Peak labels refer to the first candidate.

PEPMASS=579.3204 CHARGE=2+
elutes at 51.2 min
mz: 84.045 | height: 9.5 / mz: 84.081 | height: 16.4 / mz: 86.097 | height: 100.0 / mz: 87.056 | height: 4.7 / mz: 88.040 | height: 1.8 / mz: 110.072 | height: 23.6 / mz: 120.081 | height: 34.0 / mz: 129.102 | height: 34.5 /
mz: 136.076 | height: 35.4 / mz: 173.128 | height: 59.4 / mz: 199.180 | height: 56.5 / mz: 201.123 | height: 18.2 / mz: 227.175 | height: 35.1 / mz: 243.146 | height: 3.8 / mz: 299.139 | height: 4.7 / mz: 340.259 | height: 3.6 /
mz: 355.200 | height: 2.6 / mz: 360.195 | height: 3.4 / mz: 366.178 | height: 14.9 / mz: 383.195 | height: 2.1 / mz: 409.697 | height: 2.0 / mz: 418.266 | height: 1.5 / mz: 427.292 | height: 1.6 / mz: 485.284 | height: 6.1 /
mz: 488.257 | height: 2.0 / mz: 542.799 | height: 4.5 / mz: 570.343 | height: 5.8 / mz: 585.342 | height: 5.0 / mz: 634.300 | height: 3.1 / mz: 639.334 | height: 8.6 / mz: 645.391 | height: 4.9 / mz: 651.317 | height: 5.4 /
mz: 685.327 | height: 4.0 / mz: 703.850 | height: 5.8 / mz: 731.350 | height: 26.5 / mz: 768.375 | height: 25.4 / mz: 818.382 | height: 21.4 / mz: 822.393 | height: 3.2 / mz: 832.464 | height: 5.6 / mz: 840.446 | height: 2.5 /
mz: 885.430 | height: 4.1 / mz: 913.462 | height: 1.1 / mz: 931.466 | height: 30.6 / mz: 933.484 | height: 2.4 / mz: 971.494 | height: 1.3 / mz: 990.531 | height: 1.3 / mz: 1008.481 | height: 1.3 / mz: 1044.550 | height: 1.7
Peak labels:
immonium L/I: 86.097
internal LS-CO: 173.128
a2: 199.180
b2: 227.175
y8: 931.466
y6: 731.350
y7: 818.382
internal LS: 201.123
y6^2: 366.178
immonium E-H2O: 84.045
b3: 340.259
y5: 634.300
y7^2: 409.697
y9: 1044.550
b4: 427.292
y8-H2O: 913.462
First choice: LILSPEMQAR
Confidence in the match: 0.99
Molecular formula: C50H88N14O15S
Calculated monoisotopic mass: 1156.6274 Da
Matched intensity: 59%
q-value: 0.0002
Species: Mus musculus
Precursor neutral mass: 1156.626 Da

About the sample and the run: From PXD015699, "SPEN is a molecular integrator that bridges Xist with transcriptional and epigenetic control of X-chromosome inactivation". The sample derives from Mus musculus. enzyme=trypsin. Acquisition: HCD on Q Exactive HF-X.